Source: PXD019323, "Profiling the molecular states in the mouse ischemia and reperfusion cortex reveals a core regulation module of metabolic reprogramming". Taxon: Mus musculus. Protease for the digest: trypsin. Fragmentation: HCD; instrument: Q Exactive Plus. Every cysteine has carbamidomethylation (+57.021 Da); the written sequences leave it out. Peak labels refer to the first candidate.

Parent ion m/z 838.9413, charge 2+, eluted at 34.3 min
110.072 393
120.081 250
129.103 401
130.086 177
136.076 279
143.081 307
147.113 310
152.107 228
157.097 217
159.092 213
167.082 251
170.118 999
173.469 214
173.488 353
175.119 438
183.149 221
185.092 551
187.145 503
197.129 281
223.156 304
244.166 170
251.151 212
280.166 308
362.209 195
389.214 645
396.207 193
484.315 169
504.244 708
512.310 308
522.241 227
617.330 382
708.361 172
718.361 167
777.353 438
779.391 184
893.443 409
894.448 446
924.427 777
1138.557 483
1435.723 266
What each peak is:
147.113  y1+
389.214  y4+
504.244  y5+
617.330  y6+
777.353  y7+
924.427  y8+
1138.557  y9+
1435.723  y12+
718.361  y12++
143.081  b2+
129.103  y1-H2O+
130.086  y1-NH3+
512.310  PSIK(hib) internal
522.241  K(hib)FC internal
120.081  immonium F
Sequence: AAVPSIK(hib)FCLDNGAK
ID confidence: good
Modifications: hydroxyisobutyrylation on K7; Chemical formula: C74H121N19O23S; Calculated monoisotopic mass: 1675.8603 Da; Matched intensity: 43%; Backbone bonds with an ion: 9 of 14